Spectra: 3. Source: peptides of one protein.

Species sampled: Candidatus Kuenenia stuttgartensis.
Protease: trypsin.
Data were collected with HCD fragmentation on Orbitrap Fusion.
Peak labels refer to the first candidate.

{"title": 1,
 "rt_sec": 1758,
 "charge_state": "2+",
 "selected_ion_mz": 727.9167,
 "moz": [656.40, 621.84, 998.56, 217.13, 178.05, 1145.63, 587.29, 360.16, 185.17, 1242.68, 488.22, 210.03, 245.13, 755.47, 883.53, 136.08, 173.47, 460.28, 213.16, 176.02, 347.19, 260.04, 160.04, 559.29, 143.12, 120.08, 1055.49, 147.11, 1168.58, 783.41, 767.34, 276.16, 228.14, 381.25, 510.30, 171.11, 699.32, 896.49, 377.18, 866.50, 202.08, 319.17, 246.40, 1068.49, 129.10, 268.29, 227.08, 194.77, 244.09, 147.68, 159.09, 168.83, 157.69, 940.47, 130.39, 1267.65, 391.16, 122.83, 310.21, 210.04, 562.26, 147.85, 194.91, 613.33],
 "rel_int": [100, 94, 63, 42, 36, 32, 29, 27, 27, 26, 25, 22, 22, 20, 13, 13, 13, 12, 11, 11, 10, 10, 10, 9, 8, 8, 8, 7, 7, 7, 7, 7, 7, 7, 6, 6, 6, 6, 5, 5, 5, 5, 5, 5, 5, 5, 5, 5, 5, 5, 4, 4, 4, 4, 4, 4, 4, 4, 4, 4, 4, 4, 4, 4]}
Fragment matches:
m/z 147.11: y1 +K
m/z 276.16: y2 +E
m/z 347.19: y3 +A
m/z 460.28: y4 +L
m/z 656.40: y6 +PV
m/z 755.47: y7 +V
m/z 883.53: y8 +Q
m/z 998.56: y9 +D
m/z 1145.63: y10 +F
m/z 1242.68: y11 +P
m/z 621.84: y11^2
m/z 213.16: b2 +LV
m/z 310.21: b3 +P
m/z 896.49: b8
m/z 129.10: y1-H2O
m/z 866.50: y8-NH3
m/z 613.33: y11-NH3^2
m/z 185.17: a2
m/z 217.13: int(PF-CO)
m/z 228.14: int(QV)
m/z 244.09: int(DQ)
m/z 245.13: int(PF)
m/z 360.16: int(PFD)
m/z 381.25: int(PVLA)
m/z 391.16: int(FDQ)
m/z 488.22: int(PFDQ)
m/z 510.30: int(PVLAE)
m/z 587.29: int(PFDQV)
m/z 120.08: immonium F
Candidate: LVPFDQVPVLAEK (0.99)

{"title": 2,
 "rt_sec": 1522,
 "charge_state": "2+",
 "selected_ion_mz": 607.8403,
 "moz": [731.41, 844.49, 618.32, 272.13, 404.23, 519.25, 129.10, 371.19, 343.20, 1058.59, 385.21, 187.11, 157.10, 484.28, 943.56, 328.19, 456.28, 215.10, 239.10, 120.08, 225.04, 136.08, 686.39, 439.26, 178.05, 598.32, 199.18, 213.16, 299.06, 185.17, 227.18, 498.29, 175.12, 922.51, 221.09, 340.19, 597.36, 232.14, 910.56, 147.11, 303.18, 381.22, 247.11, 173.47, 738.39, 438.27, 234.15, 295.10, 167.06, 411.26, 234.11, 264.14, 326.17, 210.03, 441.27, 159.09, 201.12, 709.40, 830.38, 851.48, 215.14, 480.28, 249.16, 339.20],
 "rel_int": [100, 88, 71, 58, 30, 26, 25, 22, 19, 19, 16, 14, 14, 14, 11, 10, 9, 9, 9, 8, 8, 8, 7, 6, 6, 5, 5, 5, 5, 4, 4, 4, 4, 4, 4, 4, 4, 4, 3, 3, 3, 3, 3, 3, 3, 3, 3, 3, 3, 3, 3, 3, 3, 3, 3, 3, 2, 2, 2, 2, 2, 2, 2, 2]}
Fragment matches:
m/z 175.12: y1 +R
m/z 232.14: y2 +G
m/z 303.18: y3 +A
m/z 404.23: y4 +T
m/z 519.25: y5 +D
m/z 618.32: y6 +V
m/z 731.41: y7 +I
m/z 844.49: y8 +L
m/z 943.56: y9 +V
m/z 1058.59: y10 +D
m/z 157.10: b2 +GV
m/z 272.13: b3 +D
m/z 371.19: b4 +V
m/z 484.28: b5 +L
m/z 597.36: b6 +I
m/z 129.10: a2
m/z 343.20: a4
m/z 456.28: a5
m/z 185.17: int(VL-CO)
m/z 187.11: int(VD-CO)
m/z 199.18: int(LI-CO)
m/z 213.16: int(VL)
m/z 215.10: int(VD)
m/z 227.18: int(LI)
m/z 328.19: int(DVL)
m/z 441.27: int(DVLI)
Candidate: GVDVLIVDTAGR (0.99)

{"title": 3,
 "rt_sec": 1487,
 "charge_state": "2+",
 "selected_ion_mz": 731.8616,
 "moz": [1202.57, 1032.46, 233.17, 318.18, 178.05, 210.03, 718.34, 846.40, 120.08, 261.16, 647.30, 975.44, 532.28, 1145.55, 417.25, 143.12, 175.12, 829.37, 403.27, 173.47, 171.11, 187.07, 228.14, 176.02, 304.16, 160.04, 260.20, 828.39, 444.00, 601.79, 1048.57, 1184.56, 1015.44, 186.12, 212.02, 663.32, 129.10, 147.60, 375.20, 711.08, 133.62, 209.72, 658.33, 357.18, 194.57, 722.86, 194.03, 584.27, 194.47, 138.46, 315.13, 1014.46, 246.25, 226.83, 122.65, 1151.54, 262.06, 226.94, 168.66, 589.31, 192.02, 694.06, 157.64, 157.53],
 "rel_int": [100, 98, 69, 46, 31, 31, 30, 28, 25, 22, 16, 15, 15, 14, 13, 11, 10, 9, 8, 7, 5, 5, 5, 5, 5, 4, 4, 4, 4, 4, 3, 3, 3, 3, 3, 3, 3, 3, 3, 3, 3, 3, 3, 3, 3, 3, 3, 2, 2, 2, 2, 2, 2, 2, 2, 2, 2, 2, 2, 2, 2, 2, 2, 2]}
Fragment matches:
m/z 175.12: y1 +R
m/z 304.16: y2 +E
m/z 417.25: y3 +I
m/z 532.28: y4 +D
m/z 647.30: y5 +D
m/z 718.34: y6 +A
m/z 846.40: y7 +Q
m/z 975.44: y8 +E
m/z 1032.46: y9 +G
m/z 1145.55: y10 +L
m/z 1202.57: y11 +G
m/z 601.79: y11^2
m/z 658.33: y12^2 +I
m/z 261.16: b2 +FI
m/z 318.18: b3 +G
m/z 828.39: y7-H2O
m/z 829.37: y7-NH3
m/z 1014.46: y9-H2O
m/z 1015.44: y9-NH3
m/z 1184.56: y11-H2O
m/z 233.17: a2
m/z 722.86: precursor-H2O^2
m/z 143.12: int(IG-CO)
m/z 171.11: int(IG)
m/z 187.07: int(GE)
m/z 228.14: int(GLG)
m/z 315.13: int(GEQ)
m/z 357.18: int(GLGE)
m/z 120.08: immonium F
Candidate: FIGLGEQADDIER (0.99)

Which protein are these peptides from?
Signal recognition particle receptor FtsY (ftsY, Q1PUX2, Kuenenia stuttgartiensis).

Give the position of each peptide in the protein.
LVPFDQVPVLAEK (45-57), GVDVLIVDTAGR (303-314), FIGLGEQADDIER (398-410).

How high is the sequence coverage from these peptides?
They account for 38 of the protein's 423 residues (9%).